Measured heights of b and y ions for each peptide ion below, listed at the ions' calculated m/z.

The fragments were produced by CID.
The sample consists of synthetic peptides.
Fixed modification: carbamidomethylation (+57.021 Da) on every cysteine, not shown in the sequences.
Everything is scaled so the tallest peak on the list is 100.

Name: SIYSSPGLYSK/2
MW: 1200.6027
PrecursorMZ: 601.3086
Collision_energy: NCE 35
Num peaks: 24
201.123 19 b2
234.145 5 y2
284.160 1 y5++
332.687 1 y6++
364.187 12 b3
376.203 1 y7++
397.208 11 y3
419.719 1 y8++
451.219 9 b4
501.251 47 y9++
510.292 2 y4
538.251 7 b5
557.793 1 y10++
567.314 2 y5
635.304 1 b6
664.366 49 y6
692.325 1 b7
751.398 24 y7
805.409 6 b8
838.430 38 y8
968.472 6 b9
1001.494 100 y9
1055.504 2 b10
1114.578 1 y10

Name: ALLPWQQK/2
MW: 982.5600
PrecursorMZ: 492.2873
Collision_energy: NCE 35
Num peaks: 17
147.113 1 y1
185.128 19 b2
275.171 1 y2
295.158 1 y4++
298.213 28 b3
343.685 20 y5++
395.265 1 b4
400.227 54 y6++
403.230 1 y3
456.769 1 y7++
581.345 1 b5
589.309 2 y4
686.362 100 y5
709.403 1 b6
799.446 14 y6
837.462 2 b7
912.530 1 y7

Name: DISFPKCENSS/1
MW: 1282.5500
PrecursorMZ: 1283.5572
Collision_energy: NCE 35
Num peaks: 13
463.219 1 b4
560.271 1 b5
596.198 3 y5
688.366 3 b6
724.293 6 y6
821.346 100 y7
848.397 7 b7
968.414 15 y8
977.440 9 b8
1055.446 13 y9
1091.483 4 b9
1168.530 6 y10
1178.515 4 b10

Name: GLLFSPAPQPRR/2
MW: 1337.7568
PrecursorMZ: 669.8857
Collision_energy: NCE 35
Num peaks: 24
284.197 41 b3
331.220 3 y2
362.714 4 y6++
411.241 100 y7++
428.273 28 y3
431.265 10 b4
454.757 67 y8++
518.297 22 b5
528.291 76 y9++
556.331 5 y4
584.833 81 y10++
615.350 4 b6
641.375 94 y11++
653.384 56 y5
686.387 9 b7
724.421 11 y6
783.440 2 b8
821.474 96 y7
908.506 46 y8
911.499 12 b9
1008.551 3 b10
1055.574 22 y9
1164.652 87 b11
1168.659 3 y10

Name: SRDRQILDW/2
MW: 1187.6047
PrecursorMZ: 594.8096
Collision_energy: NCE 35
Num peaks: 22
205.097 3 y1
244.140 1 b2
258.138 1 b4++
320.124 2 y2
322.167 1 b5++
359.167 5 b3
378.709 2 b6++
433.208 2 y3
435.251 3 b7++
473.243 1 y7++
492.765 100 b8++
515.268 2 b4
546.292 1 y4
551.294 1 y8++
643.327 1 b5
674.351 1 y5
756.411 1 b6
830.452 5 y6
869.495 1 b7
945.479 1 y7
984.522 2 b8
1101.580 1 y8

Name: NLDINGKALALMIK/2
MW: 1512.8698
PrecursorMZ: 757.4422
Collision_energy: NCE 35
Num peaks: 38
228.134 12 b2
260.197 9 y2
343.161 27 b3
378.206 1 b7++
380.243 1 y7++
391.237 19 y3
413.725 1 b8++
444.291 2 y8++
456.245 11 b4
470.267 2 b9++
472.802 3 y9++
504.321 27 y4
505.785 9 b10++
529.823 10 y10++
562.327 14 b11++
570.288 8 b5
575.359 28 y5
586.365 54 y11++
627.310 19 b6
627.847 19 b12++
643.879 100 y12++
684.389 9 b13++
688.443 23 y6
700.421 36 y13++
755.405 1 b7
759.480 4 y7
826.442 14 b8
887.575 13 y8
939.526 14 b9
944.596 52 y9
1010.563 22 b10
1058.639 91 y10
1123.647 27 b11
1171.723 29 y11
1254.688 29 b12
1286.750 34 y12
1367.771 19 b13
1399.834 1 y13

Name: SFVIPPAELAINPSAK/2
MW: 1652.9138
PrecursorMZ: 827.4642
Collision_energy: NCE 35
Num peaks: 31
235.108 1 b2
305.182 1 y3
334.176 17 b3
402.235 3 y4
407.245 1 y8++
447.260 13 b4
516.278 4 y5
544.313 1 b5
555.811 1 y11++
604.338 100 y12++
629.362 2 y6
641.366 1 b6
660.880 8 y13++
700.399 1 y7
710.414 2 y14++
712.403 1 b7
813.483 2 y8
841.445 1 b8
942.525 1 y9
954.529 2 b9
1013.563 1 y10
1025.567 1 b10
1110.615 4 y11
1138.651 3 b11
1207.668 93 y12
1252.694 3 b12
1320.752 3 y13
1349.746 1 b13
1419.821 1 y14
1436.778 1 b14
1507.816 1 b15

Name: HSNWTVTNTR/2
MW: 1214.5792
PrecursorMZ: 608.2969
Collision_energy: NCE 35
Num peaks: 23
175.119 2 y1
225.098 27 b2
276.167 3 y2
339.141 7 b3
346.190 1 y6++
363.172 1 b6++
390.210 5 y3
439.230 1 y7++
491.257 22 y4
496.251 1 y8++
521.241 2 b9++
525.220 15 b4
539.767 2 y9++
590.326 64 y5
626.268 4 b5
691.373 50 y6
725.337 12 b6
826.384 4 b7
877.453 50 y7
940.427 3 b8
991.496 100 y8
1041.475 4 b9
1078.528 58 y9